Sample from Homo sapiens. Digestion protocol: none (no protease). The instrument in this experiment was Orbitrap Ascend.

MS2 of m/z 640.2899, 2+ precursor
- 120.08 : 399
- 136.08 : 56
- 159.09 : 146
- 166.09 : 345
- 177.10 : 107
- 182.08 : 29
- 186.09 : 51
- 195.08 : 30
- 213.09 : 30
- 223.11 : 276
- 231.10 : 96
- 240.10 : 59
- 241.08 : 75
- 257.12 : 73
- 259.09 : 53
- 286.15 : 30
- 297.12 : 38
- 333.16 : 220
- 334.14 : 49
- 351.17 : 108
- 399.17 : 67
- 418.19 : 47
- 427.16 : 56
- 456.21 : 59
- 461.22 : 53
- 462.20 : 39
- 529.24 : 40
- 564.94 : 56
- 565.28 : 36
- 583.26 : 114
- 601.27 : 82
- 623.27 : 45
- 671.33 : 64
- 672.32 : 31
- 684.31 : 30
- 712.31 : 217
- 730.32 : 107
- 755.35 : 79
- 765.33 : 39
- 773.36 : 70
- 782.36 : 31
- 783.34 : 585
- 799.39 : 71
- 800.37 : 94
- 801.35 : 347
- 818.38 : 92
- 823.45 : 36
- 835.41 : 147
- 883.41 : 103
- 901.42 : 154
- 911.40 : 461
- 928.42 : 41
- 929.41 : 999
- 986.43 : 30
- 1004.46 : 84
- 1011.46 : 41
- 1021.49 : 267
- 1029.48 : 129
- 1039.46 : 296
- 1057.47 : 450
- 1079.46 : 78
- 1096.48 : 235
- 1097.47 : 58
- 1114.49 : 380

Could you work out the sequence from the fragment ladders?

Neutral mass 1278.565 Da (precursor m/z 640.2899, 2+).

The y series is read from the C-terminus and starts from water plus a proton (19.018):
y1 166.09: +147.07 = F
y2 223.11: +57.02 = G
y3 351.17: +128.06 = Q
y 835.41: +484.24 = an unassigned stretch
y 1021.49: +186.08 = W
Gap from the last y ion to MH+: 258.08 = a mass that would fit E + E

b-ion series, N-terminus onward, starting at 1.007 (a proton):
b2 259.09: +258.08 = a mass that would fit E + E
b4 601.27: +342.18 = a gap (could be R + W, in either order)
b5 730.32: +129.05 = E
b6 801.35: +71.03 = A
b7 929.41: +128.06 = Q
b8 1057.47: +128.06 = Q
b9 1114.49: +57.02 = G
What is left from the last b ion to MH+ less water: 147.07 = F

From b 601.27, y 835.41 and the neutral mass: 156.10 = R

What the steps support is {258.08}WREAQQGF; they leave the rest open.

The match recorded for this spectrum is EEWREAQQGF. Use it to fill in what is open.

Gap 258.08 -> EE (258.085)
Peptide mass: 1278.563 Da (calculated).

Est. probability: 0.99
Assignments: {"F immonium": 120.08, "W immonium": 159.09, "y(1)": 166.09, "QG internal": 186.09, "y(2)": 223.11, "a(2)": 231.10, "b(2)-H2O": 241.08, "QQ internal": 257.12, "b(2)": 259.09, "RE internal": 286.15, "y(3)-H2O": 333.16, "y(3)-NH3": 334.14, "y(3)": 351.17, "b(3)-H2O": 427.16, "b(7)-H2O++": 456.21, "y(4)-H2O": 461.22, "y(4)-NH3": 462.20, "b(8)++": 529.24, "b(4)-H2O": 583.26, "b(4)": 601.27, "b(5)-H2O": 712.31, "b(5)": 730.32, "a(6)": 773.36, "b(6)-H2O": 783.34, "b(6)": 801.35, "y(7)-NH3": 818.38, "y(7)": 835.41, "a(7)": 901.42, "b(7)-H2O": 911.40, "b(7)": 929.41, "y(8)-NH3": 1004.46, "y(8)": 1021.49, "a(8)": 1029.48, "b(8)-H2O": 1039.46, "b(8)": 1057.47, "b(9)-H2O": 1096.48, "b(9)-NH3": 1097.47, "b(9)": 1114.49}